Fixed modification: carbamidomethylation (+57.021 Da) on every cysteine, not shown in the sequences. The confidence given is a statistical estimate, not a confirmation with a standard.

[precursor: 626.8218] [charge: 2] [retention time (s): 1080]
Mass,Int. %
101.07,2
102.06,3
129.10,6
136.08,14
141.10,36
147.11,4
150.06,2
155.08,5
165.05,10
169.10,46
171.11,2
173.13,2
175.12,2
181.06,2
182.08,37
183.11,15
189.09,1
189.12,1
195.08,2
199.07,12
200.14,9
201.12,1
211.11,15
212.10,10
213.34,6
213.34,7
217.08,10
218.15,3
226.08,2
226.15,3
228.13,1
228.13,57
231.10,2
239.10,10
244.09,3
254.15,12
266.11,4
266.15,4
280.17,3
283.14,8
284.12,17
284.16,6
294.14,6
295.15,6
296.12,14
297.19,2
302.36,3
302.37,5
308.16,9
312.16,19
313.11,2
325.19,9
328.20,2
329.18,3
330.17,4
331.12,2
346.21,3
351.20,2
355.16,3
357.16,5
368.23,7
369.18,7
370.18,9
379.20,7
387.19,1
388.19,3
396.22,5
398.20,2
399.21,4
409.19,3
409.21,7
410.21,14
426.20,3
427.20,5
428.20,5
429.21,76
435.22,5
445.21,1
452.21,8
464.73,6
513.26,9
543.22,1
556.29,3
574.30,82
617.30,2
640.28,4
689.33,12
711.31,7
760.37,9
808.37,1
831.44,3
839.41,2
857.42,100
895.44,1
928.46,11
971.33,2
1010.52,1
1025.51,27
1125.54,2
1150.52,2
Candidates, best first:
1. LNPAPADPMQAK | confident, 99%
Mods: none
Chemical formula: C54H89N15O17S
Calculated monoisotopic mass: 1251.6282 Da
Mass error: +0.7 ppm
Intensity explained: 65%
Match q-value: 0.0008
Observed mass: 1251.629 Da
Identified fragments:
857.42,y8
574.30,y5
429.21,y8++
228.13,b2
169.10,internal PA
141.10,internal PA-CO
1025.51,y10
284.12,internal PAD
211.11,b2-NH3
689.33,y6
928.46,y9
212.10,internal NP
325.19,b3
513.26,y10++
760.37,y7
308.16,b3-NH3
200.14,a2
283.14,internal NPA
452.21,internal PAPAD
368.23,a4
379.20,b4-NH3
464.73,y9++
129.10,y1-H2O
428.20,internal PMQA
396.22,b4
357.16,internal PMQ
640.28,internal PADPMQ
266.15,internal PAP
147.11,y1
346.21,y3
218.15,y2
355.16,internal APAD
329.18,y3-NH3
101.07,immonium Q
839.41,y8-H2O
297.19,a3
328.20,y3-H2O
201.12,y2-NH3

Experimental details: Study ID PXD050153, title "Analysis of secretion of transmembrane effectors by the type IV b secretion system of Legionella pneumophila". The material is from Legionella pneumophila. The sample was digested using trypsin. MS/MS on Q Exactive, fragmentation by HCD.